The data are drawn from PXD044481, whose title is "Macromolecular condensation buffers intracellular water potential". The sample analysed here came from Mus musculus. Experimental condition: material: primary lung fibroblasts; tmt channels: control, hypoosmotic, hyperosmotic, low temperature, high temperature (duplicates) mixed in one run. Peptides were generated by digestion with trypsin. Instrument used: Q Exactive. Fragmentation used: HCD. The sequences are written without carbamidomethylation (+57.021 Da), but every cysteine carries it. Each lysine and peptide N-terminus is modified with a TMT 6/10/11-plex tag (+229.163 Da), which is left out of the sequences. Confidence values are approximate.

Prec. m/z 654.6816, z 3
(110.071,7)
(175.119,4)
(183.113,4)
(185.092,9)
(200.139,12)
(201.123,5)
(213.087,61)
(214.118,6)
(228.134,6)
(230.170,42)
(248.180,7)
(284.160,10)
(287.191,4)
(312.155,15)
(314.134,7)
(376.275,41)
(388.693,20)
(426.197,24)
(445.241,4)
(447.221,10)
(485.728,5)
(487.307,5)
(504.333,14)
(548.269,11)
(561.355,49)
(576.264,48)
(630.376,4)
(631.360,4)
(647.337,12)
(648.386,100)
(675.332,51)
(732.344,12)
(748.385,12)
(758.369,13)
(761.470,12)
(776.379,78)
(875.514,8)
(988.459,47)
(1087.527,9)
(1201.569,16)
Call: GCEVTPDVNISGQK, probability 0.99
Formula: C77[13C]8H142N20[15N]2O28S; Monoisotopic mass: 1961.0294 Da; Explained intensity: 91%; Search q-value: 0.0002; Protein: Fermitin family homolog 2 (Fermt2, Q8CIB5); Residues: 425-438; Organism: Mus musculus; Observed mass: 1961.023 Da; Stretches of unproven order: P6-D7
Peaks accounted for:
| m/z | ion |
|---|---|
| 376.275 | y1 |
| 504.333 | y2 |
| 561.355 | y3 |
| 648.386 | y4 |
| 761.470 | y5 |
| 875.514 | y6 |
| 287.191 | b1 |
| 447.221 | b2 |
| 576.264 | b3 |
| 675.332 | b4 |
| 776.379 | b5 |
| 988.459 | b7 |
| 1087.527 | b8 |
| 1201.569 | b9 |
| 487.307 | y2-NH3 |
| 630.376 | y4-H2O |
| 631.360 | y4-NH3 |
| 758.369 | b5-H2O |
| 548.269 | a3 |
| 647.337 | a4 |
| 748.385 | a5 |
| 183.113 | internal VT-H2O |
| 185.092 | internal PD-CO |
| 200.139 | internal NI-CO |
| 201.123 | internal VT |
| 213.087 | internal PD |
| 214.118 | internal VN |
| 228.134 | internal NI |
| 312.155 | internal PDV |
| 314.134 | internal TPD |
| 426.197 | internal PDVN |
| 230.170 | whole tag |